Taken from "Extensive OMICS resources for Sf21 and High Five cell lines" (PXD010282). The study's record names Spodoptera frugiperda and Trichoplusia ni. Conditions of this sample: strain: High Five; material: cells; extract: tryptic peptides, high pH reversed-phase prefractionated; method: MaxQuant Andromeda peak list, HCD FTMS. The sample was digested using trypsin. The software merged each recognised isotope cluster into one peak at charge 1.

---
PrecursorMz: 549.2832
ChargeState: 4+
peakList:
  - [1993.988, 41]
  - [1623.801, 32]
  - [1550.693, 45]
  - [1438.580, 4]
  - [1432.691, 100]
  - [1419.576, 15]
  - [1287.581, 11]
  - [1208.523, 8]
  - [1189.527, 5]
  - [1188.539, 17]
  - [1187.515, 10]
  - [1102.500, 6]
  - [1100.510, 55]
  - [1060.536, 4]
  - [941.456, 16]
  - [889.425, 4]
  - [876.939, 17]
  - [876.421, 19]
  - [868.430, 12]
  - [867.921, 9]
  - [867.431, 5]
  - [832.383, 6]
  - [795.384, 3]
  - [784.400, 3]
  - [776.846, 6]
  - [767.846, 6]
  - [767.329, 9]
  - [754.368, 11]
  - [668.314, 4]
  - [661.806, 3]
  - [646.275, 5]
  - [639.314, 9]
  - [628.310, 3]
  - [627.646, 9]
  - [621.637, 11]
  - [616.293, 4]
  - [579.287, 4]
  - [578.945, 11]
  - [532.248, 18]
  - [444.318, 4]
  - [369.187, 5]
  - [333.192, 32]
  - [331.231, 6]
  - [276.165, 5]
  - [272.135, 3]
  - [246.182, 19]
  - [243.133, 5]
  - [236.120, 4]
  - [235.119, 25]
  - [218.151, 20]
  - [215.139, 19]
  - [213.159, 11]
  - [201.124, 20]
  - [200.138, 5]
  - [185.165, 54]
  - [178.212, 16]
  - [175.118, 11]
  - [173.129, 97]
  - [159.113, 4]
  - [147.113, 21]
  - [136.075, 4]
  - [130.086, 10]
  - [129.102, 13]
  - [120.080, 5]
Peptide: SLLEQGHDRQDELNDLLAK
Reliability: 0.90
PTMs: none; Backbone bonds with an ion: 8 of 18; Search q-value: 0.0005; Source protein: Laminin subunit gamma-1 (LOC113499965, A0A7E5W6Z5); Protein's organism: Trichoplusia ni; Residues whose order the peaks leave open: S1-L2, G6-D15
Explained peaks:
m/z 129.102: y(1)-H2O
m/z 130.086: y(1)-NH3
m/z 147.113: y(1)
m/z 173.129: a(2)
m/z 200.138: y(2)-H2O
m/z 201.124: b(2)
m/z 218.151: y(2)
m/z 331.231: y(3)
m/z 444.318: y(4)
m/z 627.646: y(16)+++
m/z 867.431: y(15)-H2O++
m/z 867.921: y(15)-NH3++
m/z 868.430: y(15)-NH3++ isotope
m/z 876.421: y(15)++
m/z 1623.801: y(14)
m/z 1993.988: y(17)